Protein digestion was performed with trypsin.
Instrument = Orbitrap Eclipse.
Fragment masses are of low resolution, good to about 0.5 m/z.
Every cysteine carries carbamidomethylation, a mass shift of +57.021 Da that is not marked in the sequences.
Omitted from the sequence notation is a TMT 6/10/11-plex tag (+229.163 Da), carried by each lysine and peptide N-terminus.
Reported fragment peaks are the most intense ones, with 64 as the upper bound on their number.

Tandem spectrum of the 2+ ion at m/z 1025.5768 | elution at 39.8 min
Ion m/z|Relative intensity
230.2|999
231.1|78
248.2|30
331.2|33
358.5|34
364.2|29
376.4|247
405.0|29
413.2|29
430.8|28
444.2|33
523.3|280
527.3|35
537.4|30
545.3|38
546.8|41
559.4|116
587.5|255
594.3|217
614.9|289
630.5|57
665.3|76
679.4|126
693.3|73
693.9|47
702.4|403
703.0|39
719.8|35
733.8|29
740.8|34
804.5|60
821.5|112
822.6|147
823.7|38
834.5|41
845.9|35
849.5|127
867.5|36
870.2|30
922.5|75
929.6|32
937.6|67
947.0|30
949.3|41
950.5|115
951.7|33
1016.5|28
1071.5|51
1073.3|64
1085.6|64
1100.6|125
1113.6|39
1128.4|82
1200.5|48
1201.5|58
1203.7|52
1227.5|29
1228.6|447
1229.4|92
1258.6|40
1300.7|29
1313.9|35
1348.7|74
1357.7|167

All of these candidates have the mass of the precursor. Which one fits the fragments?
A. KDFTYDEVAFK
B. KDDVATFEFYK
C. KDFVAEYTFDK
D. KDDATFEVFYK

A.

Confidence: 99%
Assignments:
- y(1), 376.4
- y(2), 523.3
- a(1), 559.4
- b(1), 587.5
- y(3), 594.3
- b(6)²⁺, 614.9
- b(7)²⁺, 679.4
- y(4), 693.3
- b(2), 702.4
- y(5)-H2O, 804.5
- a(3), 821.5
- y(5), 822.6
- y(5) isotope, 823.7
- b(3), 849.5
- a(4), 922.5
- y(6), 937.6
- b(4), 950.5
- b(4) isotope, 951.7
- a(5), 1085.6
- y(7), 1100.6
- b(5), 1113.6
- b(6), 1228.6
- b(6) isotope, 1229.4
- y(9), 1348.7
- b(7), 1357.7